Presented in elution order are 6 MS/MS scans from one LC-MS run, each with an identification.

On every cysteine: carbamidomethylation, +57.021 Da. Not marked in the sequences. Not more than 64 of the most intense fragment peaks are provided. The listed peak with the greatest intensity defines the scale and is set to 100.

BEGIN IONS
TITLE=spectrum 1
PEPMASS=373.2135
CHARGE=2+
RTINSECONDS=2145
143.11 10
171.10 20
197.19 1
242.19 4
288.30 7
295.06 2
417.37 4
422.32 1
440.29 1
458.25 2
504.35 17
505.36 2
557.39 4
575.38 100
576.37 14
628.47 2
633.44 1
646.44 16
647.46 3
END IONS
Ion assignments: y2 (288.30); y3 (417.37); y4 (504.35); y5 (575.38); y6 (646.44); b2 (171.10); b3 (242.19); b5 (458.25); y5-H2O (557.39); y6-H2O (628.47); b5-H2O (440.29); a2 (143.11); y4 isotope (505.36); y5 isotope (576.37); y6 isotope (647.46)
Sequence: VAASELR (0.99)
Theoretical neutral mass: 744.4130 Da
Explained intensity: 97%
Cleavages seen: 5 of 6
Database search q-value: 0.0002
Residues the ladder does not order: L6-R7

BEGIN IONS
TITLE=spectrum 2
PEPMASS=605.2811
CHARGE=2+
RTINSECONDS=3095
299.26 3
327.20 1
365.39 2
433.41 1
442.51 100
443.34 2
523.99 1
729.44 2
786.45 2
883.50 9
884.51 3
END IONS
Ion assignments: y7 (729.44); y7^2 (365.39); y8 (786.45); y9 (883.50); y9^2 (442.51); b2 (327.20); a2 (299.26); y9 isotope (884.51)
Sequence: YYPGPSPGSER (0.90)
Theoretical neutral mass: 1208.5462 Da
Explained intensity: 97%
Cleavages seen: 3 of 10
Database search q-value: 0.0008
Residues the ladder does not order: P5-R11

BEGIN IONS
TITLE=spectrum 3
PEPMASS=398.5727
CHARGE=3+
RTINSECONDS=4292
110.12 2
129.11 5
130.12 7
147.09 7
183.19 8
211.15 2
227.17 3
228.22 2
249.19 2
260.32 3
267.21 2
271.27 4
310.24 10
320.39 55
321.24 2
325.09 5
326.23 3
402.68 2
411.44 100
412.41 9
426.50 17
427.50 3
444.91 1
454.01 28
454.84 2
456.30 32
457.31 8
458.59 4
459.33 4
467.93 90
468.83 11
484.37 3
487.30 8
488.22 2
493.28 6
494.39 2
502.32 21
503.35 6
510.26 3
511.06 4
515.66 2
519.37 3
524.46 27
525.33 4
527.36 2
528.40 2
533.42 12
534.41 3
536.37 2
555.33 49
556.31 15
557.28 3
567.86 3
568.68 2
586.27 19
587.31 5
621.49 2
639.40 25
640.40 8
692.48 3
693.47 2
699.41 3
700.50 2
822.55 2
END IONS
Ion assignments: y1 (147.09); y2 (260.32); y4 (502.32); y5 (639.40); y5^2 (320.39); y7^2 (426.50); y9^2 (519.37); b4 (456.30); b5 (555.33); b6 (692.48); b7^2 (411.44); b8^2 (467.93); b9^2 (524.46); y1-NH3 (130.12); b2-NH3 (211.15); Imm-H (110.12); b4 isotope (457.31); y4 isotope (503.35); b5 isotope (556.31); y5 isotope (640.40); b6 isotope (693.47)
Sequence: RADLVHEILK (0.99)
Theoretical neutral mass: 1192.6928 Da
Explained intensity: 70%
Cleavages seen: 8 of 9
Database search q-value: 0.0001
Residues the ladder does not order: A2-D3

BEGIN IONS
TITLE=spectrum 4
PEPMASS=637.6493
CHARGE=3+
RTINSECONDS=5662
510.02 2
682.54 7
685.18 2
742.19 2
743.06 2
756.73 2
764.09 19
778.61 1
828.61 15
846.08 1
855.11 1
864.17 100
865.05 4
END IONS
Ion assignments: y12^2 (682.54); y13^2 (764.09); y14^2 (828.61); y15^2 (864.17)
Sequence: AIAEYESEVARSESELK (0.90)
Theoretical neutral mass: 1909.9269 Da
Explained intensity: 89%
Cleavages seen: 4 of 16
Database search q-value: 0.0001
Residues the ladder does not order: A1-I2, E6-K17

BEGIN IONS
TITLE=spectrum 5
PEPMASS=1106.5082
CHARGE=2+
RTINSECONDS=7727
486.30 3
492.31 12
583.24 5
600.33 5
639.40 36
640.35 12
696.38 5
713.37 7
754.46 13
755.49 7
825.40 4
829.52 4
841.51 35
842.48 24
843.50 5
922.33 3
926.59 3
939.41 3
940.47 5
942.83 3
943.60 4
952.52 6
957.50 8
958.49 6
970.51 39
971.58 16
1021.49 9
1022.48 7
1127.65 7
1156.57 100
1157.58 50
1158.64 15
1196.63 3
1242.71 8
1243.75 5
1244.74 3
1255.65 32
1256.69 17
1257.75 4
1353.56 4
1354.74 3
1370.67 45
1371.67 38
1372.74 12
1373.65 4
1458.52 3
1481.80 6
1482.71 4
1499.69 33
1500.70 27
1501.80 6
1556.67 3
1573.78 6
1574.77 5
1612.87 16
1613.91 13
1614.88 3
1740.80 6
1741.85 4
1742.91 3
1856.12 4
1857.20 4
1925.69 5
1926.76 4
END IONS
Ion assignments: y4 (492.31); y5 (639.40); y6 (754.46); y7 (841.51); y8 (970.51); y10 (1156.57); y11 (1255.65); y12 (1370.67); y13 (1499.69); y14 (1612.87); y15 (1740.80); b5 (600.33); b6 (713.37); b7 (842.48); b8 (957.50); b10 (1127.65); b11 (1242.71); b14 (1573.78); y8-H2O (952.52); y13-H2O (1481.80); b5-NH3 (583.24); b6-NH3 (696.38); b7-NH3 (825.40); b8-H2O (939.41); b8-NH3 (940.47); b14-NH3 (1556.67); y5 isotope (640.35); y6 isotope (755.49); b7 isotope (843.50); b8 isotope (958.49); y8 isotope (971.58); y10 isotope (1157.58); b11 isotope (1243.75); y11 isotope (1256.69); y13 isotope (1500.70); b14 isotope (1574.77); y14 isotope (1613.91); y15 isotope (1741.85)
Sequence: LNEDQLEDVADESDFGFLR (0.99)
Theoretical neutral mass: 2210.9968 Da
Explained intensity: 80%
Cleavages seen: 12 of 18
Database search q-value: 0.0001
Residues the ladder does not order: L1-D4, G16-R19

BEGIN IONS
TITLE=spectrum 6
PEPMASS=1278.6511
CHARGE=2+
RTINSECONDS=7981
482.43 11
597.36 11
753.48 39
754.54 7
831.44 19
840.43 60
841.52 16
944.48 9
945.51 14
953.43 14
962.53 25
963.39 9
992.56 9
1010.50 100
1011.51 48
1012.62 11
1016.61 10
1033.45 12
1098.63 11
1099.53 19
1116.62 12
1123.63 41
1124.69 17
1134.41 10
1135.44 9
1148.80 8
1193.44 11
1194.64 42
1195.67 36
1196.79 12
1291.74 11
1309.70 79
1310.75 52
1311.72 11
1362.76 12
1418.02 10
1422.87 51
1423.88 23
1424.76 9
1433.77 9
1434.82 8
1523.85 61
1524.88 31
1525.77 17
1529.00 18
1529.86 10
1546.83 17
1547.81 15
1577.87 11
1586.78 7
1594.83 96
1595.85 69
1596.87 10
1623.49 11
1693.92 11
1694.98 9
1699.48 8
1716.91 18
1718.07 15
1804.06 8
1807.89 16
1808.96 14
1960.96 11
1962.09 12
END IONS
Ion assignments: y4 (482.43); y5 (597.36); y7 (753.48); y8 (840.43); y9 (953.43); y10 (1010.50); y11 (1123.63); y12 (1194.64); y13 (1309.70); y14 (1422.87); y15 (1523.85); y16 (1594.83); y17 (1693.92); y18 (1807.89); b9 (962.53); b10 (1033.45); b13 (1362.76); b14 (1433.77); b15 (1546.83); b17 (1716.91); b18 (1804.06); y10-H2O (992.56); y13-H2O (1291.74); y16-NH3 (1577.87); b9-H2O (944.48); b9-NH3 (945.51); b10-NH3 (1016.61); b11-H2O (1116.62); b16-NH3 (1586.78); y7 isotope (754.54); y8 isotope (841.52); b9 isotope (963.39); y10 isotope (1011.51); y11 isotope (1124.69); y12 isotope (1195.67); y13 isotope (1310.75); y14 isotope (1423.88); b14 isotope (1434.82); y15 isotope (1524.88); b15 isotope (1547.81); y16 isotope (1595.85); y17 isotope (1694.98); b17 isotope (1718.07); y18 isotope (1808.96)
Sequence: ISFNASENVATLDALGLSGVDFSTK (0.99)
Theoretical neutral mass: 2555.2755 Da
Explained intensity: 83%
Cleavages seen: 14 of 24
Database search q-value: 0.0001
Residues the ladder does not order: I1-E7, G19-V20, F22-K25

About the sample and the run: enzyme=trypsin. Fragment ions were generated by CID. Fragment masses are of low resolution, good to about 0.5 m/z.